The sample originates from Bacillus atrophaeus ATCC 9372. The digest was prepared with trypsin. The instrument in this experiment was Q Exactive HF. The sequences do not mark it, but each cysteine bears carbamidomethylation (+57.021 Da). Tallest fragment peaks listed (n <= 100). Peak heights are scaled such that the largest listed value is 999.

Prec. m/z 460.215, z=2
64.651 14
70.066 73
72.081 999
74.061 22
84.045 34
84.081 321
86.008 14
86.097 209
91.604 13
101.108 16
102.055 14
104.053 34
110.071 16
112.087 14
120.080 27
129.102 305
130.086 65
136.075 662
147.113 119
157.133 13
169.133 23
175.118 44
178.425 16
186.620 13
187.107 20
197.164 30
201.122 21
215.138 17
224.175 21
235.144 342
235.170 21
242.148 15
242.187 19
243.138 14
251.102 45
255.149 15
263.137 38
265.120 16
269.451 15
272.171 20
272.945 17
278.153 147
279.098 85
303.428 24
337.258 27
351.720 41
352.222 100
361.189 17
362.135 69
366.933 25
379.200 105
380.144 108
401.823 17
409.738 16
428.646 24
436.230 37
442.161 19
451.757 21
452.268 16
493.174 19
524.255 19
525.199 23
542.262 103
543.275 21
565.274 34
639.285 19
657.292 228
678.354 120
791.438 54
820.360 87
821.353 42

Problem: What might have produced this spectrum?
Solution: VYDYTMK (very high, 99%)

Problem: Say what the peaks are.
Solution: {"y1": 147.113, "y2": 278.153, "y3": 379.200, "y4": 542.262, "y5": 657.292, "y6": 820.360, "b2": 263.137, "y1-H2O": 129.102, "y1-NH3": 130.086, "y3-H2O": 361.189, "y4-H2O": 524.255, "y5-H2O": 639.285, "a2": 235.144, "internal-YD-CO": 251.102, "internal-YT": 265.120, "internal-YD": 279.098, "internal-DYT-H2O": 362.135, "internal-DYT": 380.144, "internal-YDY": 442.161, "imm. V": 72.081, "imm. T": 74.061, "imm. K-NH3": 84.081, "imm. K": 101.108, "imm. M": 104.053, "imm. Y": 136.075}